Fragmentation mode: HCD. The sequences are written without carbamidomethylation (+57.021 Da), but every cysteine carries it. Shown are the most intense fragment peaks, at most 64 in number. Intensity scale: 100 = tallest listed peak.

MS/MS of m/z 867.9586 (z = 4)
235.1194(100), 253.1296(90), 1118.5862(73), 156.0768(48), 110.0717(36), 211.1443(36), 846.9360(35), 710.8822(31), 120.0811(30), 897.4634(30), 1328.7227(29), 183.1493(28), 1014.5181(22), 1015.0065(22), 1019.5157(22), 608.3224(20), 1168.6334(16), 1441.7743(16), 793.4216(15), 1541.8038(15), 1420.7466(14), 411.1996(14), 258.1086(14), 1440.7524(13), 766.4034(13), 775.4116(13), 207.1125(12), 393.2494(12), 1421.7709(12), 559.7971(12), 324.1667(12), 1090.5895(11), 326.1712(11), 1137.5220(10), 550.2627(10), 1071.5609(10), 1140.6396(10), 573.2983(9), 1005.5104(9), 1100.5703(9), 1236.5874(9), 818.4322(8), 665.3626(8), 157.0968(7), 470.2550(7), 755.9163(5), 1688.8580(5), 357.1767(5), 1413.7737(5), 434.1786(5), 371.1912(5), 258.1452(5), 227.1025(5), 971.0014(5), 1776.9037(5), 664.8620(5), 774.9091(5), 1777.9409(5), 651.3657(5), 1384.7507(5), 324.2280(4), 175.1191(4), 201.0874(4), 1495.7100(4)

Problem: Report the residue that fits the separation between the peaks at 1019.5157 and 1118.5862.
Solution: The match is valine (V): gap 99.0705, residue mass 99.0684.

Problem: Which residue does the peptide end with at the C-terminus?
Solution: Residue: histidine (H).

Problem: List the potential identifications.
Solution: VGEALVSHPEVPLISFTGSQPTAERITQLSAPH
Conf.: 0.99

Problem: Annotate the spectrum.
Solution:
Imm-H 110.0717
Imm-F 120.0811
y1 156.0768
b2 157.0968
internal-PL-CO 183.1493
internal-EA 201.0874
internal-PL 211.1443
internal-PE 227.1025
y2-H2O 235.1194
y2 253.1296
internal-GEA 258.1086
a3 258.1452
y3 324.1667
internal-PLI 324.2280
internal-PEV 326.1712
b4 357.1767
internal-GEAL 371.1912
y4 411.1996
b11^2 559.7971
b12^2 608.3224
b13^2 664.8620
y13^2 710.8822
b15-H2O^2 755.9163
y14-NH3^2 766.4034
y14^2 774.9091
b8-H2O 775.4116
b8 793.4216
y15^2 818.4322
y16^2 846.9360
y17^2 897.4634
y18^2 971.0014
y19-H2O^2 1005.5104
y19^2 1014.5181
b10 1019.5157
a11 1090.5895
b11-H2O 1100.5703
b11 1118.5862
b13 1328.7227
y13 1420.7466
y17-NH3 1776.9037

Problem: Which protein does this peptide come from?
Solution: 2-aminomuconic semialdehyde dehydrogenase (ALDH8A1, Q9H2A2), residues 214 to 246.

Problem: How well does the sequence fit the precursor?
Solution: +0.1 ppm, based on a calculated m/z of 867.9585.